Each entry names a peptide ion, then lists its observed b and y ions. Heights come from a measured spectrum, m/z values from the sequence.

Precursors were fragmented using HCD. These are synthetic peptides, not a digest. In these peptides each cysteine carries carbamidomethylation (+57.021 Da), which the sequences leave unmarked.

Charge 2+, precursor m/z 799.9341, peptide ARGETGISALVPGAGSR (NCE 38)
175.119 35 y1
228.146 18 b2
262.151 2 y2
285.167 2 b3
319.172 5 y3
386.701 2 b8 2+
390.210 6 y4
414.210 17 b4
422.220 2 b9 2+
447.231 6 y5
515.257 2 b5
544.284 100 y6
572.279 5 b6
643.352 24 y7
685.363 6 b7
756.436 22 y8
764.416 4 y16 2+
772.395 5 b8
827.473 18 y9
843.432 25 b9
914.505 60 y10
956.516 41 b10
1027.589 74 y11
1055.584 46 b11
1084.611 24 y12
1185.659 23 y13
1209.659 1 b13
1337.717 1 b15
1371.723 28 y15
1424.749 2 b16

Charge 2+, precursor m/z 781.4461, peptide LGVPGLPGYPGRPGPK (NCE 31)
171.113 2 b2
270.181 2 b3
398.240 2 y4
424.255 5 b5
436.243 1 y8 2+
513.280 38 y10 2+
537.340 10 b6
569.822 5 y11 2+
598.333 2 y12 2+
646.859 46 y13 2+
696.393 2 y14 2+
708.415 25 y7
871.478 2 y8
928.500 8 y9
1008.551 3 b11
1025.553 100 y10
1138.637 2 y11
1164.652 2 b12
1195.658 5 y12
1292.711 14 y13

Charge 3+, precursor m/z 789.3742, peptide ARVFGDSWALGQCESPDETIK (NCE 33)
147.113 15 y1
260.197 3 y2
361.245 10 y3
395.203 10 y7 2+
460.225 7 b8 2+
490.287 13 y4
495.743 8 b9 2+
539.740 4 y9 2+
605.314 4 y5
632.280 3 y11 2+
646.331 28 b6
702.367 35 y6
724.841 3 b13 2+
733.363 22 b7
789.399 100 y7
918.441 19 y8
919.442 31 b8
990.479 65 b9
1078.472 28 y9
1103.563 21 b10
1160.585 12 b11
1206.531 4 y10
1263.552 26 y11
1288.643 8 b12
1376.636 5 y12

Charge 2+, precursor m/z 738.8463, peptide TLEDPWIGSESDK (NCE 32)
147.113 3 y1
215.139 59 b2
262.140 3 y2
344.182 8 b3
349.172 9 y3
459.209 9 b4
478.214 5 y4
509.746 19 y9 2+
556.261 2 b5
565.246 9 y5
567.259 1 y10 2+
622.268 65 y6
735.352 36 y7
742.341 3 b6
855.425 3 b7
921.431 16 y8
1018.484 100 y9
1133.511 24 y10
1262.554 31 y11

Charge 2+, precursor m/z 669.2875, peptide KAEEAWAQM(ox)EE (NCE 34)
148.060 85 y1
200.139 24 b2
329.182 30 b3
358.174 14 b6 2+
393.693 30 b7 2+
424.138 100 y3
457.722 8 b8 2+
458.225 30 b4
529.262 63 b5
531.240 28 b9 2+
552.197 17 y4
623.234 10 y5
715.341 89 b6
786.378 77 b7
809.313 5 y6
914.437 74 b8
1061.472 12 b9
1190.515 4 b10

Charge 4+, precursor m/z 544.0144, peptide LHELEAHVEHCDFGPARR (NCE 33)
175.119 15 y1
250.159 5 y4 2+
251.150 64 b2
278.669 3 y5 2+
352.204 100 y6 2+
372.510 6 y9 3+
380.193 20 b3
409.717 2 y7 2+
415.711 15 b7 2+
448.547 6 y11 3+
489.732 12 y8 2+
493.277 3 b4
494.234 27 y12 3+
499.310 5 y4
517.913 26 y13 3+
556.331 3 y5
558.262 35 y9 2+
560.927 8 y14 3+
598.622 25 y15 3+
622.320 7 b5
622.783 57 y10 2+
641.636 43 y16 3+
672.317 62 y11 2+
687.322 14 y17 3+
693.357 14 b6
703.400 19 y6
735.825 6 b12 2+
740.847 22 y12 2+
776.365 22 y13 2+
830.416 3 b7
840.887 23 y14 2+
897.429 8 y15 2+
961.950 3 y16 2+

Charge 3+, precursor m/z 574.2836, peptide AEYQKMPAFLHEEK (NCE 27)
147.113 16 y1
201.087 80 b2
203.103 2 y3 2+
271.632 13 y4 2+
276.155 20 y2
310.656 2 b5 2+
328.174 17 y5 2+
364.150 11 b3
376.176 4 b6 2+
401.708 21 y6 2+
405.198 14 y3
424.702 7 b7 2+
437.227 1 y7 2+
460.221 8 b8 2+
485.753 53 y8 2+
492.209 13 b4
533.755 5 b9 2+
542.257 64 y4
551.273 51 y9 2+
615.321 39 y10 2+
620.304 13 b5
655.341 41 y5
658.826 8 b11 2+
679.350 20 y11 2+
723.348 18 b12 2+
751.344 32 b6
760.882 100 y12 2+
787.869 10 b13 2+
802.409 47 y6
825.403 17 y13 2+
848.397 2 b7
873.446 21 y7
919.434 16 b8
970.499 69 y8
1066.503 10 b9
1101.540 15 y9
1179.587 4 b10
1229.635 8 y10

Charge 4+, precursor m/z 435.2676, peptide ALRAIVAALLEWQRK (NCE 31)
147.113 14 y1
185.128 14 b2
263.179 7 b5 2+
303.214 6 y2
341.230 12 b3
373.701 9 y5 2+
412.267 26 b4
430.243 42 y6 2+
486.785 47 y7 2+
522.303 57 y8 2+
525.351 100 b5
531.319 27 b14 3+
557.822 79 y9 2+
607.356 21 y10 2+
617.352 40 y4
624.419 33 b6
695.456 13 b7
746.394 59 y5
766.493 6 b8
859.478 37 y6
972.562 9 y7

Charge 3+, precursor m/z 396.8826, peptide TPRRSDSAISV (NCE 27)
118.086 56 y1
205.118 44 y2
357.188 29 b6 2+
400.704 25 b7 2+
436.223 100 b8 2+
492.765 77 b9 2+
536.281 67 b10 2+
871.438 4 b8

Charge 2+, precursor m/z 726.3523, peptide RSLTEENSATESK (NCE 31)
147.113 25 y1
234.145 100 y2
357.224 4 b3
363.187 19 y3
458.272 4 b4
459.220 14 b8 2+
464.235 24 y4
535.272 7 y5
545.262 13 b10 2+
587.315 17 b5
609.784 5 b11 2+
622.304 7 y6
653.299 4 b12 2+
716.357 15 b6
736.347 7 y7
830.400 14 b7
865.390 7 y8
917.432 16 b8
988.469 39 b9
1089.517 29 b10
1218.560 72 b11
1295.596 4 y12
1305.592 21 b12

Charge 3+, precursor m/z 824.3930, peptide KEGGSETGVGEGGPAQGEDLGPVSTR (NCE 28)
175.119 6 y1
258.145 2 b2
276.167 9 y2
280.164 10 y5 2+
308.674 1 y6 2+
315.166 3 b3
363.199 36 y3
372.188 2 b4
459.220 3 b5
462.267 3 y4
516.236 3 b11 2+
544.746 2 b12 2+
559.320 42 y5
573.257 8 b13 2+
579.791 6 y11 2+
588.262 13 b6
616.341 95 y6
621.784 7 b14 2+
657.302 13 b15 2+
663.836 40 y13 2+
689.310 13 b7
692.347 8 y14 2+
720.857 7 y15 2+
721.331 13 b16 2+
729.425 30 y7
746.332 9 b8
749.842 6 b17 2+
785.379 2 y16 2+
813.890 8 y17 2+
844.452 39 y8
845.400 50 b9
871.877 9 b19 2+
891.935 12 y19 2+
902.421 9 b10
928.419 5 b20 2+
942.458 2 y20 2+
956.930 2 b21 2+
973.495 18 y9
1030.516 100 y10
1088.485 13 b12
1145.507 42 b13
1158.575 21 y11
1229.612 7 y12
1313.597 18 b15
1326.665 7 y13
1383.686 2 y14
1440.708 4 y15
1441.655 6 b16

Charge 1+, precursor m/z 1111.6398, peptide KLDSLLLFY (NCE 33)
357.213 28 b3
557.329 49 b5
670.413 100 b6
783.497 90 b7
930.566 46 b8